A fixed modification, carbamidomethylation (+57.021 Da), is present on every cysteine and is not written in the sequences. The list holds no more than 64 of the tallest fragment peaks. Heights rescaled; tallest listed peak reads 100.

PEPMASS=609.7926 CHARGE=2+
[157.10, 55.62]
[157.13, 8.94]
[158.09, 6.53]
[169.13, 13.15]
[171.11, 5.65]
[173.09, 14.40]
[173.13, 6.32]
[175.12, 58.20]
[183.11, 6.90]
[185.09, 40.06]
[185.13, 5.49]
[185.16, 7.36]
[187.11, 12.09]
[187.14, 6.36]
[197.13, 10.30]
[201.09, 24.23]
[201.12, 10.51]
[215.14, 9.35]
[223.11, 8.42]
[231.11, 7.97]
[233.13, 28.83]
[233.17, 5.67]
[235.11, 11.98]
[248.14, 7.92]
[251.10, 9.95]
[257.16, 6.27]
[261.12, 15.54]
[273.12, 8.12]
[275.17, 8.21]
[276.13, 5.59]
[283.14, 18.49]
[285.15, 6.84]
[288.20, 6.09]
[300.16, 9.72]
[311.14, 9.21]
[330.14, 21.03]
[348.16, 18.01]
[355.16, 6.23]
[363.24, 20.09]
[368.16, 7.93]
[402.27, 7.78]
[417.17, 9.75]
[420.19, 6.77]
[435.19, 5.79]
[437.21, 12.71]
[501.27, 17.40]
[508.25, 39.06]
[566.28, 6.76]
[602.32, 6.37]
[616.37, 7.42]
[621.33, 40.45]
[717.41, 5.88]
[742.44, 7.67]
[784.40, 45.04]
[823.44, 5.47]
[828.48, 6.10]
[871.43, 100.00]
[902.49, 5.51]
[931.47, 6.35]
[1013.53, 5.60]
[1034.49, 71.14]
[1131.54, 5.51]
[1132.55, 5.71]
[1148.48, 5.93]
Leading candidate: SPYSYLAFDR
Reliability: high, 99%
Alternatives: none close
Modified residues: none
Mass error: -0.9 ppm
Matched intensity: 64%
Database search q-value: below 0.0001
Protein match: 2-hydroxychromene-2-carboxylate isomerase, putative (SPO1494, Q5LTC0)
Residues: 275-284
Organism: Ruegeria pomeroyi
Neutral mass: 1217.571 Da
Ions assigned: 175.12 -> y1 | 437.21 -> y3 | 508.25 -> y4 | 621.33 -> y5 | 784.40 -> y6 | 871.43 -> y7 | 1034.49 -> y8 | 1131.54 -> y9 | 566.28 -> y9 2+ | 185.09 -> b2 | 348.16 -> b3 | 435.19 -> b4 | 158.09 -> y1-NH3 | 273.12 -> y2-NH3 | 420.19 -> y3-NH3 | 330.14 -> b3-H2O | 417.17 -> b4-H2O | 157.10 -> a2 | 157.13 -> int(LA-CO) | 185.13 -> int(LA) | 223.11 -> int(YS-CO) | 233.13 -> int(PY-CO) | 251.10 -> int(YS) | 261.12 -> int(PY) | 1132.55 -> y9 isotope

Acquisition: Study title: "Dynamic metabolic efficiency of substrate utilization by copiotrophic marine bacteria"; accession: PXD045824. Species listed for the study: Alteromonas macleodii and Ruegeria pomeroyi DSS-3. Conditions of this sample: strain: DSS-3; material: cells; medium: acetate. The enzyme used for digestion was trypsin. Mass spectrometer: Orbitrap Fusion.